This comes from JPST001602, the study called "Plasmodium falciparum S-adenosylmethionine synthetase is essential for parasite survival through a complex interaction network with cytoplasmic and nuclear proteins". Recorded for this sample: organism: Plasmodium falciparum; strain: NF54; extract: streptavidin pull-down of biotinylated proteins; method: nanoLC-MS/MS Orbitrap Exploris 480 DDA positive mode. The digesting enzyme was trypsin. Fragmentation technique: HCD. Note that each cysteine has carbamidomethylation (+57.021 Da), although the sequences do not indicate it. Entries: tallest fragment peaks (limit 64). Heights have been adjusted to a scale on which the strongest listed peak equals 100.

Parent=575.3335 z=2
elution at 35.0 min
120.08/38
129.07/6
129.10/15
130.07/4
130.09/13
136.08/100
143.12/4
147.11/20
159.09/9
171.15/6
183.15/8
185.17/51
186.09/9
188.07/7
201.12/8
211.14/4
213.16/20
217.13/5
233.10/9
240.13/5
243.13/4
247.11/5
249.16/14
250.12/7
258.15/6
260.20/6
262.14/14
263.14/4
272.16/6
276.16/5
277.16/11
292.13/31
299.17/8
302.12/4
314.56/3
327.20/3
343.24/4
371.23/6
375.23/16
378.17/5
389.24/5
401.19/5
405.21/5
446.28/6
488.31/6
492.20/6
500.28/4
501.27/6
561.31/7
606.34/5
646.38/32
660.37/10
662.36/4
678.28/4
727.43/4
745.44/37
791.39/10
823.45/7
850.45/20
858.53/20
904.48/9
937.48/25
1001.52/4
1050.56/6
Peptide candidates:
- GAYLVSAILDK (near certain, 99%)
Calculated monoisotopic mass: 1148.6441 Da; Share of listed intensity explained: 59%; Bonds covered: 8 of 10; Precursor neutral mass: 1148.652 Da; Peptide ends: one end was not made by the enzyme; Order taken from the database: G1-A2, S6-A7
What each peak is:
120.08/38 ?
129.07/6 b2+
129.10/15 y1-H2O+
130.07/4 ?
130.09/13 y1-NH3+
136.08/100 imm. Y
143.12/4 ?
147.11/20 y1+
159.09/9 ?
171.15/6 ?
183.15/8 ?
185.17/51 int. LV-CO
186.09/9 ?
188.07/7 ?
201.12/8 ?
211.14/4 ?
213.16/20 int. LV
217.13/5 ?
233.10/9 ?
240.13/5 int. VSA-H2O
243.13/4 ?
247.11/5 ?
249.16/14 int. YL-CO
250.12/7 ?
258.15/6 int. VSA
260.20/6 ?
262.14/14 y2+
263.14/4 ?
272.16/6 int. SAI
276.16/5 ?
277.16/11 int. YL
292.13/31 b3+
299.17/8 ?
302.12/4 ?
314.56/3 ?
327.20/3 ?
343.24/4 ?
371.23/6 int. LVSA
375.23/16 y3+
378.17/5 ?
389.24/5 ?
401.19/5 ?
405.21/5 b4+
446.28/6 ?
488.31/6 y4+
492.20/6 ?
500.28/4 ?
501.27/6 ?
561.31/7 ?
606.34/5 ?
646.38/32 y6+
660.37/10 ?
662.36/4 b7+
678.28/4 ?
727.43/4 y7-H2O+
745.44/37 y7+
791.39/10 ?
823.45/7 ?
850.45/20 ?
858.53/20 y8+
904.48/9 ?
937.48/25 ?
1001.52/4 ?
1050.56/6 ?